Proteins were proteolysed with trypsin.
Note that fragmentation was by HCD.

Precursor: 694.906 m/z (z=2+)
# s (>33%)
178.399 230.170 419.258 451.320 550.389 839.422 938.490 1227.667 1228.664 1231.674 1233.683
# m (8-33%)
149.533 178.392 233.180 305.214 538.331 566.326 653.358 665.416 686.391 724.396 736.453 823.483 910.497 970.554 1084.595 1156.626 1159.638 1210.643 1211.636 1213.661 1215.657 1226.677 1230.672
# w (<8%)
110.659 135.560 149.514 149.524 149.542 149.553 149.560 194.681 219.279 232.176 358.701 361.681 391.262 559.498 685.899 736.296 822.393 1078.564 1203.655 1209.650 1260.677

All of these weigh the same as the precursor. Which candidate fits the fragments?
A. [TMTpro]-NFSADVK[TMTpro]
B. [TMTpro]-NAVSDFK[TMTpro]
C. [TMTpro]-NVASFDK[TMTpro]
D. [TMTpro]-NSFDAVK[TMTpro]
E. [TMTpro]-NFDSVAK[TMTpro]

The answer is A, [TMTpro]-NFSADVK[TMTpro]. b and y ions matched: 12 for A, 4 for B, 4 for C, 8 for D and 6 for E.

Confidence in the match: 99%
Peak assignments:
b5	839.422
y2	550.389
y1	451.320
b1	419.258
b6	938.490
y5	823.483
y6	970.554
y3	665.416
b4	724.396
b2	566.326
b3	653.358
intact tag	305.214
y4	736.453
prec-NH3 2+	686.391
a2	538.331
a6	910.497
a1	391.262
b5-NH3	822.393
prec-H2O 2+	685.899